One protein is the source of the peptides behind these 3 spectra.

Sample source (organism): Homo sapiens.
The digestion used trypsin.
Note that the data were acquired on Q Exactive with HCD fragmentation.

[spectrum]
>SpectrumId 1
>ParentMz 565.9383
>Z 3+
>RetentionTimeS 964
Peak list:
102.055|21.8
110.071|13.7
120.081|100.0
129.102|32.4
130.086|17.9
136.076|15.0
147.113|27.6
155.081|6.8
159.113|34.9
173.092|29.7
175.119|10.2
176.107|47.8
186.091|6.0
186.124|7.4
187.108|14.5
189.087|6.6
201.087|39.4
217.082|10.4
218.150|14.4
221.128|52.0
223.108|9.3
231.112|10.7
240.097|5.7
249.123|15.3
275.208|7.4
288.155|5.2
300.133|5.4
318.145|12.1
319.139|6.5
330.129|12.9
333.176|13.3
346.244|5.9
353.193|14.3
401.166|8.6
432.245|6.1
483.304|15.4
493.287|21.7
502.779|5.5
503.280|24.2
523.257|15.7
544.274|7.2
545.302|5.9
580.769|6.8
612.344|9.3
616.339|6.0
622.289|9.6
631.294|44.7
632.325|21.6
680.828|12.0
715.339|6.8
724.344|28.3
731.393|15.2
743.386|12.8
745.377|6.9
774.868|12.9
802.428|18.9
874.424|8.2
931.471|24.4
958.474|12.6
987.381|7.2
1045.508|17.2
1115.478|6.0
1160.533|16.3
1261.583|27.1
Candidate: FTSVTDSSQMEHAKK
Estimated confidence: almost certain, 99%
Fragment matches:
147.113,y1 +K
275.208,y2 +K
346.244,y3 +A
483.304,y4 +H
612.344,y5 +E
743.386,y6 +M
958.474,y8 +SQ
1045.508,y9 +S
523.257,y9++
1160.533,y10 +D
580.769,y10++
1261.583,y11 +T
631.294,y11++
680.828,y12++ +V
724.344,y13++ +S
774.868,y14++ +T
249.123,b2 +FT
129.102,y1-H2O
130.086,y1-NH3
622.289,y11-H2O++
715.339,y13-H2O++
231.112,b2-H2O
318.145,b3-H2O
221.128,a2
159.113,int SV-CO
187.108,int SV
189.087,int TS
217.082,int TD
288.155,int TSV
102.055,imm. E
110.071,imm. H
120.081,imm. F

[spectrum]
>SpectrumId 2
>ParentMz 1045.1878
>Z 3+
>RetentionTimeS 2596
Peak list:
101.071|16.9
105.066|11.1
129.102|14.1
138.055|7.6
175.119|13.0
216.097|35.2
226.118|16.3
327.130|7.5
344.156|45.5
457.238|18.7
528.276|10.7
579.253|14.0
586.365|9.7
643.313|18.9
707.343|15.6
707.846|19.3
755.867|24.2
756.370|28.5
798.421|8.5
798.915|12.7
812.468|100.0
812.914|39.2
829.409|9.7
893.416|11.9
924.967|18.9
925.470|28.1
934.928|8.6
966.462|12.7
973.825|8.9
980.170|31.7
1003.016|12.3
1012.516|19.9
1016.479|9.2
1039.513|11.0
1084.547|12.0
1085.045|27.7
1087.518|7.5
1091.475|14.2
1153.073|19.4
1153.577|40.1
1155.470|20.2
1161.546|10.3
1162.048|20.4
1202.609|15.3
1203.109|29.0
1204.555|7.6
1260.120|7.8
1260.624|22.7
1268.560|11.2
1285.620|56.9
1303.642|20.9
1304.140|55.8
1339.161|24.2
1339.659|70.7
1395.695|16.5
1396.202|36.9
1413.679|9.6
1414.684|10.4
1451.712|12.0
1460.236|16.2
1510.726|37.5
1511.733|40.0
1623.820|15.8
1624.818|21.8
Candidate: SQQLASDVHYRQPLPQPTC(cam)DPEQLGLR
Estimated confidence: almost certain, 99%
Fragment matches:
175.119,y1 +R
586.365,y5
812.468,y7 +PE
1087.518,y9 +C(cam)D
1003.016,y17++
1084.547,y18++ +Y
1153.073,y19++ +H
1202.609,y20++ +V
1260.120,y21++ +D
1303.642,y22++ +S
1339.161,y23++ +A
1395.695,y24++ +L
216.097,b2 +SQ
344.156,b3 +Q
457.238,b4 +L
528.276,b5 +A
829.409,b8 +SDV
966.462,b9 +H
1285.620,b11 +YR
643.313,b11++
1413.679,b12 +Q
707.343,b12++
1510.726,b13 +P
755.867,b13++
1623.820,b14 +L
924.967,b16++ +PQ
1161.546,b20++
327.130,b3-NH3
1414.684,b25-H2O++
1039.513,precursor-NH3+++
226.118,int QP
101.071,imm. Q
707.846,b12++ iso1
756.370,b13++ iso1
925.470,b16++ iso1
1085.045,y18++ iso1
1153.577,y19++ iso1
1162.048,b20++ iso1
1203.109,y20++ iso1
1260.624,y21++ iso1
1304.140,y22++ iso1
1339.659,y23++ iso1
1396.202,y24++ iso1
1511.733,b13 iso1
1624.818,b14 iso1

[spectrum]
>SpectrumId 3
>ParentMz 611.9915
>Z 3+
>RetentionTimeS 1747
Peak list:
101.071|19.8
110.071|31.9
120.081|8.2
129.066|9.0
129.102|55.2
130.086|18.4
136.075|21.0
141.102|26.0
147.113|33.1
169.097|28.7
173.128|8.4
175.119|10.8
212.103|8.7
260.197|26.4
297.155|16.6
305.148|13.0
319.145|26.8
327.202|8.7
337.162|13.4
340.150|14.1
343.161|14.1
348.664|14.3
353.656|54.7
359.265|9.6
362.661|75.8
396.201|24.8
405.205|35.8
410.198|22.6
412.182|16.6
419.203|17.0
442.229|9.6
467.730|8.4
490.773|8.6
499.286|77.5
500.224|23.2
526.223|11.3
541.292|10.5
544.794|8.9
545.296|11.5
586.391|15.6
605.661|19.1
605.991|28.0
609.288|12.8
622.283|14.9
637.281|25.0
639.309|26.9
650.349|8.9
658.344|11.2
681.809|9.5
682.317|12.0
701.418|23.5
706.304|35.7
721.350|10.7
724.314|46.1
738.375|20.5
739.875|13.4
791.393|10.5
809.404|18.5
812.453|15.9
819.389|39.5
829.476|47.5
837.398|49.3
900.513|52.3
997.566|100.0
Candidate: GAAHYHSLPAQDNLVLK
Estimated confidence: almost certain, 99%
Fragment matches:
147.113,y1 +K
260.197,y2 +L
359.265,y3 +V
586.391,y5 +NL
701.418,y6 +D
829.476,y7 +Q
900.513,y8 +A
997.566,y9 +P
499.286,y9++
129.066,b2 +GA
337.162,b4 +AH
500.224,b5 +Y
637.281,b6 +H
319.145,b6++
724.314,b7 +S
362.661,b7++
837.398,b8 +L
419.203,b8++
467.730,b9++ +P
681.809,b13++
129.102,y1-H2O
130.086,y1-NH3
812.453,y7-NH3
490.773,y9-NH3++
706.304,b7-H2O
353.656,b7-H2O++
819.389,b8-H2O
410.198,b8-H2O++
101.071,a2
609.288,a6
809.404,a8
605.991,precursor-H2O+++
141.102,int PA-CO
169.097,int PA
297.155,int PAQ
327.202,int NLV
343.161,int DNL
412.182,int PAQD
442.229,int DNLV
526.223,int PAQDN
639.309,int PAQDNL
110.071,imm. H
136.075,imm. Y
682.317,b13++ iso1

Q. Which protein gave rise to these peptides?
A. Nebulin-related-anchoring protein (NRAP, Q86VF7).